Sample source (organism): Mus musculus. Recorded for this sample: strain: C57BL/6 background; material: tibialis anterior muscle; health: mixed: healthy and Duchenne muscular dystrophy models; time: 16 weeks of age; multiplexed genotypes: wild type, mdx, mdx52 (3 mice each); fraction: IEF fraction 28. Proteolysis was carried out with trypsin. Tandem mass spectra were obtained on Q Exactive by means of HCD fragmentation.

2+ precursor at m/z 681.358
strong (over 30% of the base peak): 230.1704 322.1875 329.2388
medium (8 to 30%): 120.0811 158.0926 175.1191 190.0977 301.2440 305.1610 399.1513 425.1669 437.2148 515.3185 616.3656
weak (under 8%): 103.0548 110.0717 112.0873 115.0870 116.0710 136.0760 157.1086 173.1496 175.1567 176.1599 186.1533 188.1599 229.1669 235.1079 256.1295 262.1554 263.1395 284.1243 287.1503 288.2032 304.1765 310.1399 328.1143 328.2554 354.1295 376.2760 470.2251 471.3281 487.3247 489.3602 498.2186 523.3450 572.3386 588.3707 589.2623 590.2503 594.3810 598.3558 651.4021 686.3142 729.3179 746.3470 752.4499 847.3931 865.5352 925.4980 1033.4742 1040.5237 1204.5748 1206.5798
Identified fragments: {"y2": 322.1875, "cleaved tag": 230.1704, "b1": 329.2388, "a1": 301.2440, "y1": 175.1191, "b3": 616.3656, "b2": 515.3185, "int PPDD": 425.1669, "immonium F": 120.0811, "y3": 437.2148, "y2-NH3": 305.1610, "y1-NH3": 158.0926, "y6": 746.3470, "int PDD": 328.1143, "y8": 1033.4742, "a3": 588.3707, "b7": 1040.5237, "b3-H2O": 598.3558, "int PPD": 310.1399, "a2": 487.3247, "immonium R-NH3": 112.0873, "y1-H2O": 157.1086, "y2-H2O": 304.1765, "b6": 925.4980, "y6-NH3": 729.3179, "y7": 847.3931}
Top candidate: [+229.1629]-VWTPPDDFR
Confidence in the match: 99%
Modifications: a TMT 6/10/11-plex tag on the N-terminus
Formula: C61[13C]4H93N14[15N]O17
Explained intensity: 77%
Backbone bonds with an ion: 6 of 8
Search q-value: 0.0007
Protein: Large ribosomal subunit protein uL13m (Mrpl13, Q9D1P0)
Observed mass: 1360.701 Da
Order taken from the database: P4-D6